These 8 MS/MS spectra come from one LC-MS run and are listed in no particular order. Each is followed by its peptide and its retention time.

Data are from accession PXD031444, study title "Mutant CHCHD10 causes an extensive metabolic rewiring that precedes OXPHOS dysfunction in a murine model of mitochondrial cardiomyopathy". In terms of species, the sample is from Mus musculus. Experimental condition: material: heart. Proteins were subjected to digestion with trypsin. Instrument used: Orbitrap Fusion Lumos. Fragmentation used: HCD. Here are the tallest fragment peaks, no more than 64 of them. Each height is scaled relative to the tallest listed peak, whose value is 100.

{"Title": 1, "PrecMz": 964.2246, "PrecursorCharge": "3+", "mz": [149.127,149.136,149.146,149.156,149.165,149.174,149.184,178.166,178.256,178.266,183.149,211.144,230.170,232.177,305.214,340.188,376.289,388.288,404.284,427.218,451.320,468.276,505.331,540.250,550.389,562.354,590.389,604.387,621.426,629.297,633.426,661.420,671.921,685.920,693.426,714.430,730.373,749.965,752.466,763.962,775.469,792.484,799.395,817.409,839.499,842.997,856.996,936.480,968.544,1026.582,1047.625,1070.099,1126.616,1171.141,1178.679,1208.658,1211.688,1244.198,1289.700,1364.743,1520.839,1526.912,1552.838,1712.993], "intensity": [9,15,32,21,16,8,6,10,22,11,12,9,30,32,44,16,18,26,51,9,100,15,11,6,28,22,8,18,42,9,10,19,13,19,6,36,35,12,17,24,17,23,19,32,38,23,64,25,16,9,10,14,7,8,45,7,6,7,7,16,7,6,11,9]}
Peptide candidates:
1) [TMTpro]-VTGVNK[TMTpro]YGVGEPLESMAVK[TMTpro], high, 99%
Fragment ions: 451.320 -> y1, 550.389 -> y2, 621.426 -> y3, 752.466 -> y4, 839.499 -> y5, 968.544 -> y6, 1178.679 -> y8, 1364.743 -> y10, 1520.839 -> y12, 1244.198 -> y18^2+, 404.284 -> b1, 505.331 -> b2, 562.354 -> b3, 661.420 -> b4, 775.469 -> b5, 604.387 -> b6^2+, 685.920 -> b7^2+, 714.430 -> b8^2+, 1526.912 -> b9, 763.962 -> b9^2+, 1712.993 -> b11, 856.996 -> b11^2+, 1026.582 -> b14^2+, 1070.099 -> b15^2+, 1171.141 -> b17^2+, 1289.700 -> y9-18, 1126.616 -> b16-18^2+, 376.289 -> a1, 633.426 -> a4, 183.149 -> int(PL-28), 211.144 -> int(PL), 340.188 -> int(EPL), 427.218 -> int(PLES), 629.297 -> int(PLESMA), 305.214 -> whole tag
Recorded at 71.2 min

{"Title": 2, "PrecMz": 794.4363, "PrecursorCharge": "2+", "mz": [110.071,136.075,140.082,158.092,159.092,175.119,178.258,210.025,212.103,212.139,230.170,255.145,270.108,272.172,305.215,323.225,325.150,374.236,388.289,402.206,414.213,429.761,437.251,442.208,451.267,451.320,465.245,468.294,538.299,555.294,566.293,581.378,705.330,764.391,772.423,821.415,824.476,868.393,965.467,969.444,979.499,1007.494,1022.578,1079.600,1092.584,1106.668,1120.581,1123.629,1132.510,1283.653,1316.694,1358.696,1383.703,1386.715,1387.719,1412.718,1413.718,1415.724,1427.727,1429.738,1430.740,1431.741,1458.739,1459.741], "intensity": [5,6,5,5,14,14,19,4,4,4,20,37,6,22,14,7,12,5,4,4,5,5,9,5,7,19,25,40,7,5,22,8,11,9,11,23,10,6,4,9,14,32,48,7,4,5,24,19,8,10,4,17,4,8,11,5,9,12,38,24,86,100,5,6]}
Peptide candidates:
1) [TMTpro]-C[Carbamidomethyl]TPTGWIPVPR, high, 99%
Fragment ions: 175.119 -> y1, 272.172 -> y2, 468.294 -> y4, 581.378 -> y5, 824.476 -> y7, 1022.578 -> y9, 1123.629 -> y10, 465.245 -> b1, 566.293 -> b2, 764.391 -> b4, 821.415 -> b5, 1007.494 -> b6, 1120.581 -> b7, 1316.694 -> b9, 158.092 -> y1-17, 255.145 -> y2-17, 451.267 -> y4-17, 437.251 -> a1, 538.299 -> a2, 979.499 -> a6, 1092.584 -> a7, 442.208 -> int(PTGW), 555.294 -> int(PTGWI), 159.092 -> imm(W), 305.215 -> whole tag
Recorded at 67.0 min

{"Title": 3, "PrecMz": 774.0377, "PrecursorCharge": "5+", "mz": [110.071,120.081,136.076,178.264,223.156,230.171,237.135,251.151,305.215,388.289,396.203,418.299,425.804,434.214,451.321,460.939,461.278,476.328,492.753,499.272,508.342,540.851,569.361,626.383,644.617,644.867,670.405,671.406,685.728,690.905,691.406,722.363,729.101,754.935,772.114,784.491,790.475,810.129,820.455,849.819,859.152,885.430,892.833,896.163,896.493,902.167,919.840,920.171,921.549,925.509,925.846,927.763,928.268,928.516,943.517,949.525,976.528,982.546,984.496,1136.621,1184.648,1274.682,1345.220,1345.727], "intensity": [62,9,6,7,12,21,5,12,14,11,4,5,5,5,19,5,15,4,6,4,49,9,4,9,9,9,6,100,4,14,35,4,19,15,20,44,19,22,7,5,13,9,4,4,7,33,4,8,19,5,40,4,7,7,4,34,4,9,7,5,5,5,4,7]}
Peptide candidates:
1) [TMTpro]-LK[TMTpro]TEGNEQMK[TMTpro]LENFEAAVHLYGK[TMTpro], high, 99%
Fragment ions: 451.321 -> y1, 508.342 -> y2, 671.406 -> y3, 784.491 -> y4, 921.549 -> y5, 461.278 -> y5^2+, 418.299 -> b1, 425.804 -> b2^2+, 476.328 -> b3^2+, 540.851 -> b4^2+, 569.361 -> b5^2+, 626.383 -> b6^2+, 690.905 -> b7^2+, 754.935 -> b8^2+, 820.455 -> b9^2+, 691.406 -> b10^3+, 729.101 -> b11^3+, 772.114 -> b12^3+, 810.129 -> b13^3+, 859.152 -> b14^3+, 902.167 -> b15^3+, 925.846 -> b16^3+, 949.525 -> b17^3+, 982.546 -> b18^3+, 223.156 -> int(HL-28), 237.135 -> int(VH), 251.151 -> int(HL), 110.071 -> imm(H), 120.081 -> imm(F), 136.076 -> imm(Y), 305.215 -> whole tag
Recorded at 79.2 min

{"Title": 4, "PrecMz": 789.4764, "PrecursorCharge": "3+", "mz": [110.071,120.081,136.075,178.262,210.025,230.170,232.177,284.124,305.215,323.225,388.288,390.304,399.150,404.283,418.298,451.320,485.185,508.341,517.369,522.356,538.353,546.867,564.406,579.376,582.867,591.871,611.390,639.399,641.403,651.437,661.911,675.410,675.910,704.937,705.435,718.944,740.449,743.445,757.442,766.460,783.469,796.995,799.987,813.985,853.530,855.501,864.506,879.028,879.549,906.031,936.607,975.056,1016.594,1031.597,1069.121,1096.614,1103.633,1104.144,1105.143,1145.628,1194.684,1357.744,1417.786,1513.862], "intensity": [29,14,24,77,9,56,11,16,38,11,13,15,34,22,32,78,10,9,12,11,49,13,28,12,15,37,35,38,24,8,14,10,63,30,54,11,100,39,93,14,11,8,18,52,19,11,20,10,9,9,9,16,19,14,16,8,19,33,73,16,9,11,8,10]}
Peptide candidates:
1) [TMTpro]-IEK[TMTpro]LEEYITTSK[TMTpro], high, 99%
Fragment ions: 451.320 -> y1, 538.353 -> y2, 639.399 -> y3, 740.449 -> y4, 853.530 -> y5, 1016.594 -> y6, 1145.628 -> y7, 975.056 -> y11^2+, 418.298 -> b1, 546.867 -> b4^2+, 611.390 -> b5^2+, 675.910 -> b6^2+, 1513.862 -> b7, 757.442 -> b7^2+, 813.985 -> b8^2+, 864.506 -> b9^2+, 855.501 -> b9-18^2+, 906.031 -> b10-18^2+, 390.304 -> a1, 783.469 -> precursor-18^3+, 136.075 -> imm(Y), 305.215 -> whole tag
Recorded at 86.6 min

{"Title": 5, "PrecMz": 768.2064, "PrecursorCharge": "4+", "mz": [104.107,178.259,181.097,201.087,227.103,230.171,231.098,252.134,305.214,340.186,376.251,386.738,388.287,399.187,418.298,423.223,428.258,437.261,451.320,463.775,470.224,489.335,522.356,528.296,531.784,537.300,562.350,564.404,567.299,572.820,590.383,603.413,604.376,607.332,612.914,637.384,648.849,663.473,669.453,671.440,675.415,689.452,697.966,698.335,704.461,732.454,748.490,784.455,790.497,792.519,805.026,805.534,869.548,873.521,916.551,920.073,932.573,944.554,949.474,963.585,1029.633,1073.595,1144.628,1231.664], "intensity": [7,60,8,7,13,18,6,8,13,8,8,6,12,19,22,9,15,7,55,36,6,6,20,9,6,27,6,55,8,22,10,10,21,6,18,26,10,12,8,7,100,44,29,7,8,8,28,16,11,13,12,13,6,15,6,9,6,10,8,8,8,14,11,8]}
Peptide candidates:
1) [TMTpro]-IWAPTAEASTELTGLK[TMTpro]EVIK[TMTpro], high, 99%
Fragment ions: 451.320 -> y1, 564.404 -> y2, 663.473 -> y3, 792.519 -> y4, 612.914 -> y5^2+, 669.453 -> y6^2+, 697.966 -> y7^2+, 748.490 -> y8^2+, 805.026 -> y9^2+, 869.548 -> y10^2+, 920.073 -> y11^2+, 963.585 -> y12^2+, 418.298 -> b1, 604.376 -> b2, 675.415 -> b3, 873.521 -> b5, 944.554 -> b6, 1073.595 -> b7, 1144.628 -> b8, 1231.664 -> b9, 689.452 -> y7-17^2+, 916.551 -> a6, 201.087 -> int(AE), 231.098 -> int(TE), 399.187 -> int(PTAE), 470.224 -> int(PTAEA), 562.350 -> int(K[TMTpro]E), 603.413 -> int(GLK[TMTpro]), 704.461 -> int(TGLK[TMTpro]), 732.454 -> int(GLK[TMTpro]E), 305.214 -> whole tag, 805.534 -> y9^2+ 13C
Recorded at 101.0 min

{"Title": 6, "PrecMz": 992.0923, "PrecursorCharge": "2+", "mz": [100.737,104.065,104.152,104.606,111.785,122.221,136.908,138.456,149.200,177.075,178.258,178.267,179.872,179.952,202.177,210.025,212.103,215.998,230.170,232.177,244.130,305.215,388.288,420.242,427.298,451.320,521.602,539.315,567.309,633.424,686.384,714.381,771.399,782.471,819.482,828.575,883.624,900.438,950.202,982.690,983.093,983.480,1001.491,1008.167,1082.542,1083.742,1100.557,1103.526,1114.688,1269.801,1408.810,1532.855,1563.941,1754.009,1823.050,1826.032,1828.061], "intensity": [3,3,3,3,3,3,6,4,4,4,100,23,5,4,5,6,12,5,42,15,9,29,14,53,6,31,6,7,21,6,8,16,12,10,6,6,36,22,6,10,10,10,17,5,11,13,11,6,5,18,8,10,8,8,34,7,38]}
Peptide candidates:
1) [TMTpro]-DFFGETVK[TMTpro]K[TMTpro], high, 99%
Fragment ions: 451.320 -> y1, 883.624 -> y2, 982.690 -> y3, 1083.742 -> y4, 1269.801 -> y6, 1563.941 -> y8, 782.471 -> y8^2+, 420.242 -> b1, 567.309 -> b2, 714.381 -> b3, 771.399 -> b4, 900.438 -> b5, 1001.491 -> b6, 1100.557 -> b7, 1532.855 -> b8, 983.480 -> b6-18, 1082.542 -> b7-18, 539.315 -> a2, 686.384 -> a3, 983.093 -> precursor-18^2+, 633.424 -> int(TVK[TMTpro]), 305.215 -> whole tag
Recorded at 58.7 min

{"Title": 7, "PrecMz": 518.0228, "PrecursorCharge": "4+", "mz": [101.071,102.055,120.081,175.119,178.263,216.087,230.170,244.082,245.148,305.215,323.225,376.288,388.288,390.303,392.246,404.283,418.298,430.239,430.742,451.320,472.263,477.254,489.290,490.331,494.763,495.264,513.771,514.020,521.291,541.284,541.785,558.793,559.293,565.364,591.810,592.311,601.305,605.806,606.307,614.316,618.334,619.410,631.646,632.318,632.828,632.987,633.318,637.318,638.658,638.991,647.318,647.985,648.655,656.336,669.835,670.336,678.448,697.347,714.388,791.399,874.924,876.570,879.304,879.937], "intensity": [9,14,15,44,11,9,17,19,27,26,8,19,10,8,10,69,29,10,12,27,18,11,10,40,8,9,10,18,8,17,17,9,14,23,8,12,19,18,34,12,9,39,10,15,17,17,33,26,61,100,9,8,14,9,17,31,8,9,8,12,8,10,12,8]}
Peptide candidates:
1) [TMTpro]-SEREFQEQLESARR, high, 99%
Fragment ions: 175.119 -> y1, 489.290 -> y4, 245.148 -> y4^2+, 618.334 -> y5, 430.239 -> y7^2+, 494.763 -> y8^2+, 558.793 -> y9^2+, 392.246 -> b1, 521.291 -> b2, 477.254 -> b5^2+, 541.284 -> b6^2+, 605.806 -> b7^2+, 669.835 -> b8^2+, 472.263 -> y4-17, 601.305 -> y5-17, 714.388 -> y6-17, 513.771 -> precursor-17^4+, 101.071 -> imm(Q), 102.055 -> imm(E), 120.081 -> imm(F), 305.215 -> whole tag, 495.264 -> y8^2+ 13C, 514.020 -> precursor-17^4+ 13C, 541.785 -> b6^2+ 13C
Recorded at 34.0 min

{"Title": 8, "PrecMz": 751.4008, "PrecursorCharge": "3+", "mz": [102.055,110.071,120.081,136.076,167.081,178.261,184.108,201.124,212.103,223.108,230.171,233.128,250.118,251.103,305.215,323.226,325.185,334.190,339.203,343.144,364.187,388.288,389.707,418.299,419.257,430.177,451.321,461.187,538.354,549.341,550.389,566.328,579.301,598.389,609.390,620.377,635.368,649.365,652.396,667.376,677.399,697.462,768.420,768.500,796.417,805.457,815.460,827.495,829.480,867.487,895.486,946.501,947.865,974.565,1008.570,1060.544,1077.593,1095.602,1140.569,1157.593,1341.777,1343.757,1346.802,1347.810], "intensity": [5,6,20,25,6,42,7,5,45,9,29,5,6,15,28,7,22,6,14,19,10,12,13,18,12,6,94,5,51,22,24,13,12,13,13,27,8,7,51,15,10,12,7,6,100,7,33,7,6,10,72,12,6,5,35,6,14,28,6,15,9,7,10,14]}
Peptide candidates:
1) [TMTpro]-NFTEVLSPNMYNSK[TMTpro], high, 99%
Fragment ions: 451.321 -> y1, 538.354 -> y2, 652.396 -> y3, 815.460 -> y4, 946.501 -> y5, 1060.544 -> y6, 1157.593 -> y7, 579.301 -> y7^2+, 419.257 -> b1, 566.328 -> b2, 667.376 -> b3, 796.417 -> b4, 895.486 -> b5, 1008.570 -> b6, 1095.602 -> b7, 635.368 -> y3-17, 1140.569 -> y7-17, 649.365 -> b3-18, 1077.593 -> b7-18, 768.420 -> a4, 867.487 -> a5, 184.108 -> int(PN-28), 201.124 -> int(LS), 212.103 -> int(PN), 343.144 -> int(PNM), 430.177 -> int(SPNM), 102.055 -> imm(E), 120.081 -> imm(F), 136.076 -> imm(Y), 305.215 -> whole tag
Recorded at 74.1 min